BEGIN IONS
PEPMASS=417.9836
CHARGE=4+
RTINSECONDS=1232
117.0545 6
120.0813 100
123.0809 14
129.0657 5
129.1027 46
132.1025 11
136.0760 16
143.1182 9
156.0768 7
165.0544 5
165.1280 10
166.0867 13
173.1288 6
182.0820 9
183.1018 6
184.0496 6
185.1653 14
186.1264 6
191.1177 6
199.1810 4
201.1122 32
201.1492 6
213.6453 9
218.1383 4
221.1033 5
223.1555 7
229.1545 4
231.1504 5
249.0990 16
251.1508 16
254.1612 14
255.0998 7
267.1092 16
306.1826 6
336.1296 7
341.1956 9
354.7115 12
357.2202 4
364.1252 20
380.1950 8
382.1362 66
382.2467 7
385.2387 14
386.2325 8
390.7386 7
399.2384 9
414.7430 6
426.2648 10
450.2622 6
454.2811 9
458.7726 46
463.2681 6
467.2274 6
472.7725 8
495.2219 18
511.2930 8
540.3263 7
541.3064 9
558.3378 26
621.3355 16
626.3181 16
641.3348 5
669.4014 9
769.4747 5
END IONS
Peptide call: PRSISKGAFVDEHLL
Confidence: 0.99
Close rivals: none found
Modifications: none
Monoisotopic mass: 1667.8995 Da
Precursor error: +3.5 ppm
Protein: Small ribosomal subunit protein uS19 (rpsS, A0A0K2G9L0)
Taxon: Nitrospira moscoviensis
Observed mass: 1667.905 Da
Residues the ladder does not order: P1-R2, G7-A8, H13-L14
Assignments:
120.0813,immonium F
132.1025,y1
254.1612,b2
341.1956,b3
354.7115,b7-H2O^2
364.1252,int(DEH-H2O)
380.1950,int(EHL)
382.1362,int(DEH)
382.2467,y3
399.2384,b8^2
454.2811,b4
472.7725,b9^2
495.2219,int(DEHL)
511.2930,y4
541.3064,b5
626.3181,y5
669.4014,b6

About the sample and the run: Origin (species): Nitrospira moscoviensis. Experimental condition: strain: M-1; genome: NZ_CP011801.1; material: cells; medium: NOB mineral salts medium with nitrite; setting: membrane bioreactor, steady state; extract: membrane protein fraction (DDM solubilised). Enzymatic digestion was performed using chymotrypsin. Instrument: Q Exactive.